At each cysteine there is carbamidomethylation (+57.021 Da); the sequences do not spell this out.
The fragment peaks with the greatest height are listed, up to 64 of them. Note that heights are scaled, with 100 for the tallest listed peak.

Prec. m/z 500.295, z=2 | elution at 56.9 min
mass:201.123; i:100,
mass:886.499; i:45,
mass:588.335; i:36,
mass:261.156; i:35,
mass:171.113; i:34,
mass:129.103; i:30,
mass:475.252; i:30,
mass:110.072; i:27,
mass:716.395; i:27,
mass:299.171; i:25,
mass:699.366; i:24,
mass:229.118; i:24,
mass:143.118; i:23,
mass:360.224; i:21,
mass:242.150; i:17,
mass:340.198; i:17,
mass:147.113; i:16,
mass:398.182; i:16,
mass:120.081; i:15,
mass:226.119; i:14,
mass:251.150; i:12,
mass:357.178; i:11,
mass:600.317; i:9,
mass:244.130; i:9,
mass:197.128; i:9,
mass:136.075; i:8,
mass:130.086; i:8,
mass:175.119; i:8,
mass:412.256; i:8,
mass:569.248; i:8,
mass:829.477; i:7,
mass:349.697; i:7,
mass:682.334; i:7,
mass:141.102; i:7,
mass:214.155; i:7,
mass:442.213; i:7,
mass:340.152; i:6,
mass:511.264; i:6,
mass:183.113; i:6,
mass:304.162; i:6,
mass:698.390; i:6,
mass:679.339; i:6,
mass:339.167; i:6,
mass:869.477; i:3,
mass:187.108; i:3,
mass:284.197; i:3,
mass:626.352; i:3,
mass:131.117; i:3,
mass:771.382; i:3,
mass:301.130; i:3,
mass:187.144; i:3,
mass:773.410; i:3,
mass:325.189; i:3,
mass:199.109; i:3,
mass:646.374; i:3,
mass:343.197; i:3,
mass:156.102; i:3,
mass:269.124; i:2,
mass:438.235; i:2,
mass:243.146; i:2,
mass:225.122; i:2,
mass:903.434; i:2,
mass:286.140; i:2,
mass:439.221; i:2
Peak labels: y1 +K (147.11) | y2 +N (261.16) | y3 +V (360.22) | y4 +D (475.25) | y5 +I (588.34) | y6 +Q (716.40) | y7 +I (829.48) | y8 +G (886.50) | b2 +IG (171.11) | b3 +I (284.20) | b4 +Q (412.26) | y1-H2O (129.10) | y1-NH3 (130.09) | y2-H2O (243.15) | y2-NH3 (244.13) | y3-NH3 (343.20) | y6-H2O (698.39) | y6-NH3 (699.37) | y6-H2O^2 (349.70) | y8-NH3 (869.48) | a2 (143.12) | ID-CO internal (201.12) | IQ-CO internal (214.16) | ID internal (229.12) | IQ internal (242.15) | GIQ internal (299.17) | QID internal (357.18)
Likeliest peptide: IGIQIDVNK [99%]
Modified residues: none
Elemental formula: C44H78N12O14
Backbone bonds with an ion: 8 of 8
Protein: Bifunctional inhibitor/plant lipid transfer protein/seed storage helical domain-containing protein (A0A3Q7J0W1)
Neutral mass: 998.575 Da

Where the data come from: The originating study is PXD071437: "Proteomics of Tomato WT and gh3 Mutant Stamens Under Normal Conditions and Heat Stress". The sample was sourced from Solanum lycopersicum. Stamens ground, lysed in SDT buffer, FASP tryptic digestion, nano-UPLC coupled to Q Exactive Plus orbitrap mass spectrometer. Recorded for this sample: strain: Micro-Tom; material: stamens from 10 mm floral buds. Protease for the digest: trypsin.